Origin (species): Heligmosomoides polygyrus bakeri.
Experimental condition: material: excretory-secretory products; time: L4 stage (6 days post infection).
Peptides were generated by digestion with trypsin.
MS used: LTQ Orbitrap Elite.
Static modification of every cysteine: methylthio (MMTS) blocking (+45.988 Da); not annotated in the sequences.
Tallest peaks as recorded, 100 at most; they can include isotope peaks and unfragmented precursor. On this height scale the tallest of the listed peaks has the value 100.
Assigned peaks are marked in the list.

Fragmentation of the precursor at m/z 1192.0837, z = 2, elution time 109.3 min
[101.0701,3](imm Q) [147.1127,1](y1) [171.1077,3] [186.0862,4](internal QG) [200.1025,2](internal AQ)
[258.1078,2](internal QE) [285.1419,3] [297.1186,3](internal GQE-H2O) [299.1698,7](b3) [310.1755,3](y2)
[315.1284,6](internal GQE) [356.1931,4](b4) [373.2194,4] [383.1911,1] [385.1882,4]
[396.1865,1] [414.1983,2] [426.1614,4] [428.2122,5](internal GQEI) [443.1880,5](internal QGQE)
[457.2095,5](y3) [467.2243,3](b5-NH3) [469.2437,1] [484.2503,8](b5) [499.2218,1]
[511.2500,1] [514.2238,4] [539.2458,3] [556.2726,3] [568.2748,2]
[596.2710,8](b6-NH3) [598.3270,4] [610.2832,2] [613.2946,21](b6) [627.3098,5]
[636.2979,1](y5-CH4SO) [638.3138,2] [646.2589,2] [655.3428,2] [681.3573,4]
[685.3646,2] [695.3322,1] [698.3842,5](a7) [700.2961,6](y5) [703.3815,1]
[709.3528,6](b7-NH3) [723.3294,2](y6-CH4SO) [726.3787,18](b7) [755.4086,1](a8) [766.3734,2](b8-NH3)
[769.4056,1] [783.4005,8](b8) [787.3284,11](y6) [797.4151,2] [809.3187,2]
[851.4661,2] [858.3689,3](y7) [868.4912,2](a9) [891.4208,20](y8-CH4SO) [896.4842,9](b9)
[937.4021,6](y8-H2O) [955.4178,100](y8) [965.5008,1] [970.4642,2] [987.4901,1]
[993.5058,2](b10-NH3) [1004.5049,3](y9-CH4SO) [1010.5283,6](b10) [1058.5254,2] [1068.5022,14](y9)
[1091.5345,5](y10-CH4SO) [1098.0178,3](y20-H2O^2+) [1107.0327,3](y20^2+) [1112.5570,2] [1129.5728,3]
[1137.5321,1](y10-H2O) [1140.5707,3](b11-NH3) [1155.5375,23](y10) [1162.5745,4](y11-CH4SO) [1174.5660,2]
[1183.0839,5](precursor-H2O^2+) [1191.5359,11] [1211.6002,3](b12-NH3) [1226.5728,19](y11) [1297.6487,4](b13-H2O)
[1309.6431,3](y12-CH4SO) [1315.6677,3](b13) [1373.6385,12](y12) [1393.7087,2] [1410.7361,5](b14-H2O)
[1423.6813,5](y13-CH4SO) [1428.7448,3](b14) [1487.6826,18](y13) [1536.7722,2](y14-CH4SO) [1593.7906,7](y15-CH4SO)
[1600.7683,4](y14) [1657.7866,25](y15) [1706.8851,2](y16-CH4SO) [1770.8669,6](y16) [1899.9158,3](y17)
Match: VAQGQEIGLNFASLPASNEM(ox)YK (secure)
Modifications: oxidation on M20
Theoretical neutral mass: 2382.1526 Da
Error: +0.1 ppm
Explained intensity: 83%
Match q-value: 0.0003
Protein match: SCP domain-containing protein (HPBE_LOCUS7372, A0A3P7XCT8)
Protein positions: 54-75
Protein's organism: Heligmosomoides polygyrus
Neutral mass: 2382.153 Da